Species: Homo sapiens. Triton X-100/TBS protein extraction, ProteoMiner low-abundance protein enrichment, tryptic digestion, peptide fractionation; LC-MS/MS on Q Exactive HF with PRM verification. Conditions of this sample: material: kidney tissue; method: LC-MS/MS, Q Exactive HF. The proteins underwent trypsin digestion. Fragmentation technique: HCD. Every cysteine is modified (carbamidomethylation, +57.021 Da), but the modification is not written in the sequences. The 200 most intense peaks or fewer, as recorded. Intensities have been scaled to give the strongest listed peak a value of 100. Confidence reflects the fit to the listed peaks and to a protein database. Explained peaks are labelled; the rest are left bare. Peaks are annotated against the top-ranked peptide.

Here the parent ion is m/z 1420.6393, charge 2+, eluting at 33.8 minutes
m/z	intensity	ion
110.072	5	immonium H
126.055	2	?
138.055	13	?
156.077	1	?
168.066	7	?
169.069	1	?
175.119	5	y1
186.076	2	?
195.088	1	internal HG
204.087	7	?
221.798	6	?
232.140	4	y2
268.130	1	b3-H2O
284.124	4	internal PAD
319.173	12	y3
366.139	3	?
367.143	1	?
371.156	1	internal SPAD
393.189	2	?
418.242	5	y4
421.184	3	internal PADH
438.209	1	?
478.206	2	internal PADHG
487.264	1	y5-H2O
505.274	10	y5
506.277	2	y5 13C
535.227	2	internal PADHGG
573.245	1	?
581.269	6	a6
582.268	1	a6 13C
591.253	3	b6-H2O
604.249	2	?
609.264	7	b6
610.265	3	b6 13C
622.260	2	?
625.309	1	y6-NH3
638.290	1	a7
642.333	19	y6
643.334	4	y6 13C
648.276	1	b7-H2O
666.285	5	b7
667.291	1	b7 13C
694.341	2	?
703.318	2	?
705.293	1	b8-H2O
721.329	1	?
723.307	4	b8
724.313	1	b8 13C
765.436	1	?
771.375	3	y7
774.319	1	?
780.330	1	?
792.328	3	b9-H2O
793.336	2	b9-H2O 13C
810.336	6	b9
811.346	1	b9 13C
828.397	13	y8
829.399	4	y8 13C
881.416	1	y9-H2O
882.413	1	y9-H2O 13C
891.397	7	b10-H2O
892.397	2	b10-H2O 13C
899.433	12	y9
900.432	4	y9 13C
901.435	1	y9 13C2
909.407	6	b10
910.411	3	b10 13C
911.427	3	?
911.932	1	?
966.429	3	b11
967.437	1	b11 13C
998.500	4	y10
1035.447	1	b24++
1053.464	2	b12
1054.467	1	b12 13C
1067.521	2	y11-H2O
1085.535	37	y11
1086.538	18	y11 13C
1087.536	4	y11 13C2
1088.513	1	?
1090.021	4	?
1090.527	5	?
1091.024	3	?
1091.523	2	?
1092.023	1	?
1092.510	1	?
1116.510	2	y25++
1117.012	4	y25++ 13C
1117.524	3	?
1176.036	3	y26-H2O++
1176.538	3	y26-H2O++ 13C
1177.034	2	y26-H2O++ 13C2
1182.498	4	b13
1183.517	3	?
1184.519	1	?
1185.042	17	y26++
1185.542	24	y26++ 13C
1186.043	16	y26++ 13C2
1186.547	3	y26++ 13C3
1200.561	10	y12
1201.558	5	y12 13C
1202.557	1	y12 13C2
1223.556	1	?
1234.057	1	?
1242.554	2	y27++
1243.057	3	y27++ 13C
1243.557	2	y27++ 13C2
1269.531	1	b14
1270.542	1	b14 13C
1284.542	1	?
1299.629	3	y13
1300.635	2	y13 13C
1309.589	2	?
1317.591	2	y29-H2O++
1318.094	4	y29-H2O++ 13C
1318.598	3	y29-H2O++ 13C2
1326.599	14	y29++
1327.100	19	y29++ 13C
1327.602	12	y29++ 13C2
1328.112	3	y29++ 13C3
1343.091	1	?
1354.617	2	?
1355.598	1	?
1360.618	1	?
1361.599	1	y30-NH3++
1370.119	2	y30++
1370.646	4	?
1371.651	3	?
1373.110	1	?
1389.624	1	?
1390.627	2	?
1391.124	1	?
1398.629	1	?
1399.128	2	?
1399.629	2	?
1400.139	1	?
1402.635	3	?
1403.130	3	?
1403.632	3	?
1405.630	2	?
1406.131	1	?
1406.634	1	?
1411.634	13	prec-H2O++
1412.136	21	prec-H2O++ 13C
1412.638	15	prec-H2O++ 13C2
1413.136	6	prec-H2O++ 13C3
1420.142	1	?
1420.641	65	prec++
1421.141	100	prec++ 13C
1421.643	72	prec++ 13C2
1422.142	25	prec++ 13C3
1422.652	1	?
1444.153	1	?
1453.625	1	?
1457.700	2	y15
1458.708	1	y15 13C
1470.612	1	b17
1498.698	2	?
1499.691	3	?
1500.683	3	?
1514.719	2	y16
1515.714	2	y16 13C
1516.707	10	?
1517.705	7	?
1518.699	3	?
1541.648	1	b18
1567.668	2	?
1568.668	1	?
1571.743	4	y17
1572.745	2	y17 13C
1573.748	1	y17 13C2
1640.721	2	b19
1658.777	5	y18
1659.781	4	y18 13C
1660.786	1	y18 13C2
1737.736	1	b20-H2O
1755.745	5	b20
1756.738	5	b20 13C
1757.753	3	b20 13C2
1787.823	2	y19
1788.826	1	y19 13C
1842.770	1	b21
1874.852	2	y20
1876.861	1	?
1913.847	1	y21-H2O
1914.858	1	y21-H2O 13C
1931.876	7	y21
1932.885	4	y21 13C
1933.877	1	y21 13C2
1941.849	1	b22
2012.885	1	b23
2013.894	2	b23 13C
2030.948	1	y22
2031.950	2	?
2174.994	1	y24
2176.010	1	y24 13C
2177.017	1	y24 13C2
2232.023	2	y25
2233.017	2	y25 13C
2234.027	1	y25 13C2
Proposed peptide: TSPADHGGSVGSESGGSAVDSVAGEHSVSGR - very strong
Chemical formula: C112H178N38O49
Monoisotopic mass: 2839.2605 Da
Matched intensity: 84%
Source protein: E3 ubiquitin-protein ligase UBR4 (UBR4, Q5T4S7)
Residues: 2884-2914
Precursor neutral mass: 2839.264 Da